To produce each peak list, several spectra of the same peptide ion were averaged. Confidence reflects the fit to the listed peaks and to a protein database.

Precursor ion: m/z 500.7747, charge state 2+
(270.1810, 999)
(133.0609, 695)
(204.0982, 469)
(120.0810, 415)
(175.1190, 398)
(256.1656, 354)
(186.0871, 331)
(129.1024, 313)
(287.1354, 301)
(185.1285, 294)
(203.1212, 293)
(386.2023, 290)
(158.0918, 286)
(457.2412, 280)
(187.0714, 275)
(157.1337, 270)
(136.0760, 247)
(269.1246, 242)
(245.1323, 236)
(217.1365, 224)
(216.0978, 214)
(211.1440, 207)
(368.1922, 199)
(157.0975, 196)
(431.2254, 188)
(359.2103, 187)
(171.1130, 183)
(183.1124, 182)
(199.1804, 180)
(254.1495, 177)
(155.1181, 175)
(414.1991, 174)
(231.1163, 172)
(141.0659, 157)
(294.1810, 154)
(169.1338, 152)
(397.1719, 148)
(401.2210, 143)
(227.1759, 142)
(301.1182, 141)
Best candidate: ASQVAILNAN (confident, 99%)
Modified residues: none
Chemical formula: C42H73N13O15
Theoretical neutral mass: 999.5349 Da
Matched intensity: 35%
Bond coverage: 6 of 9
Organism: Escherichia coli
Residues the ladder does not order: A1-Q3, L7-N8
Assignments:
- 133.0609: y(1)+
- 204.0982: y(2)+
- 431.2254: y(4)+
- 287.1354: b(3)+
- 386.2023: b(4)+
- 457.2412: b(5)+
- 186.0871: y(2)-H2O+
- 187.0714: y(2)-NH3+
- 301.1182: y(3)-NH3+
- 414.1991: y(4)-NH3+
- 141.0659: b(2)-H2O+
- 269.1246: b(3)-H2O+
- 368.1922: b(4)-H2O+

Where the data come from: Origin (species): Escherichia coli. The method of fragmentation was HCD.